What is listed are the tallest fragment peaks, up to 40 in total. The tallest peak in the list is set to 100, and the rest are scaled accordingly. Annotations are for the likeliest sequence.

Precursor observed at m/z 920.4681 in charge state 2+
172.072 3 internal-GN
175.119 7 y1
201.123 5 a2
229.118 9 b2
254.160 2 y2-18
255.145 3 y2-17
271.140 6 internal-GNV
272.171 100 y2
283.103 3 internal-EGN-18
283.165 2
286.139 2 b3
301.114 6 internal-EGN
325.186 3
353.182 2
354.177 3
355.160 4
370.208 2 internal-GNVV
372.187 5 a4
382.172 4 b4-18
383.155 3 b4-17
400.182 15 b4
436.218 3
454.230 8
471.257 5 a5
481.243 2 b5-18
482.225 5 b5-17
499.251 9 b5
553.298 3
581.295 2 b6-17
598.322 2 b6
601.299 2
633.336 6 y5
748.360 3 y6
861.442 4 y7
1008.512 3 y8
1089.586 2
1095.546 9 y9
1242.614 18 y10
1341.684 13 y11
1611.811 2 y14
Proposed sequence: VEGNVVFSFLDVFDPR, firm, 99%
Modified residues: none
Chemical formula: C86H126N20O25
Calculated mass: 1838.9203 Da
Mass error: +0.7 ppm
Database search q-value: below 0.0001
Protein's organism: Bdellovibrio bacteriovorus

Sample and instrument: The sample: organism: Bdellovibrio bacteriovorus; material: cells; extract: whole cell extract; method: Q Exactive, HCD, 120 min gradient. Digestion was done with trypsin. Fragmentation type: HCD.